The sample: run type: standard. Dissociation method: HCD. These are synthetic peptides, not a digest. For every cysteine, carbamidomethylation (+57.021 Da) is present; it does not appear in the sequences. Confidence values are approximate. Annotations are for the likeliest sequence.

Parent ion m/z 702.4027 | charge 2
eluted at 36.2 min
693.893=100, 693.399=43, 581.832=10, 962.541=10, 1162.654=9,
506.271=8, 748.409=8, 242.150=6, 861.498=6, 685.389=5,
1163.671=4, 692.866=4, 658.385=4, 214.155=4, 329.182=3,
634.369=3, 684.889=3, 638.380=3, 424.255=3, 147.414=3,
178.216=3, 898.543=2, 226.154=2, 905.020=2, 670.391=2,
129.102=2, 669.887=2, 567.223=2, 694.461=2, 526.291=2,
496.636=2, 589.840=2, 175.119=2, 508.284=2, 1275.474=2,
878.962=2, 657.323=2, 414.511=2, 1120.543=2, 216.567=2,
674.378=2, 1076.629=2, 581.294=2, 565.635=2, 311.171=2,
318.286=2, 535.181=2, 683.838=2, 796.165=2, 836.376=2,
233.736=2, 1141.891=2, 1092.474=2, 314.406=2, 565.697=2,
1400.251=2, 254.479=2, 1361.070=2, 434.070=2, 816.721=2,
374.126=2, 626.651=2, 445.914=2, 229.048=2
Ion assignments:
  175.12 y1 +R
  506.27 y4 +PSF
  634.37 y5 +K
  748.41 y6 +N
  861.50 y7 +I
  962.54 y8 +T
  1162.65 y10 +SL
  581.83 y10++
  638.38 y11++ +L
  242.15 b2 +QL
  329.18 b3 +S
  898.54 b8
  311.17 b3-H2O
  424.26 b4-H2O
  526.29 b5-NH3
  214.16 a2
  693.40 p-H2O++
  693.89 p-NH3++
  226.15 int(KP)
Rank 1: QLSLTINKPSFR (0.99)
Chemical formula: C63H106N18O18
Monoisotopic mass: 1402.7932 Da
Backbone bonds with an ion: 9 of 11